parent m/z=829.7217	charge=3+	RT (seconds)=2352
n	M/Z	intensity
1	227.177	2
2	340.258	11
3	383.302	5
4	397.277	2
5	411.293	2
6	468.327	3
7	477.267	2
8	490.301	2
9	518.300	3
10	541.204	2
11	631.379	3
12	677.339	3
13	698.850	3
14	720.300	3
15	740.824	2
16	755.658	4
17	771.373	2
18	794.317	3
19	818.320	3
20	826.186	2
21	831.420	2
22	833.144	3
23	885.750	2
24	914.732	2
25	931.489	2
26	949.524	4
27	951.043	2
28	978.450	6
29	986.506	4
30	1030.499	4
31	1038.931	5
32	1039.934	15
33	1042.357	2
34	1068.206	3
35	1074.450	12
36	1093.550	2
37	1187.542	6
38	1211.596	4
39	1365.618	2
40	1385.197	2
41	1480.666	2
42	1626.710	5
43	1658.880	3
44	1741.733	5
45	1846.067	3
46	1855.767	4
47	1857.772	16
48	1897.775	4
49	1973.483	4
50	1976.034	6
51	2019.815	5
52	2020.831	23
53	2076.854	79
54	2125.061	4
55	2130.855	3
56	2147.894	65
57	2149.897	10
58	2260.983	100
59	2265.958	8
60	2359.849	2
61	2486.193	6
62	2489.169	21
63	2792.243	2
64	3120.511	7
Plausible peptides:
1) LLLAGYDDFNC[+57.0215]NIWDAMKGDR - 0.99
Error: +3.0 ppm
Intensity explained: 60%
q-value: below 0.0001
Neutral mass: 2486.143 Da
Peak labels: 227.177 b2, 340.258 b3, 383.302 a4, 411.293 b4, 468.327 b5, 631.379 b6, 677.339 y6, 978.450 y8, 1038.931 y17++, 1074.450 y18++, 1187.542 y20++, 1365.618 y11, 1626.710 y13, 1741.733 y14, 2019.815 y16, 2076.854 y17, 2130.855 y18-NH3, 2147.894 y18, 2260.983 y19

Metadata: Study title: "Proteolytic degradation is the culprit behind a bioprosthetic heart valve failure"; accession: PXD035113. The sample analysed here came from Homo sapiens. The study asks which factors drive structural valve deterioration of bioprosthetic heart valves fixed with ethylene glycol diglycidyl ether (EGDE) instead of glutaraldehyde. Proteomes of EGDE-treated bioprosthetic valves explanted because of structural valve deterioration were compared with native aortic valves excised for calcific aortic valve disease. Digested with trypsin. Data were collected on maXis.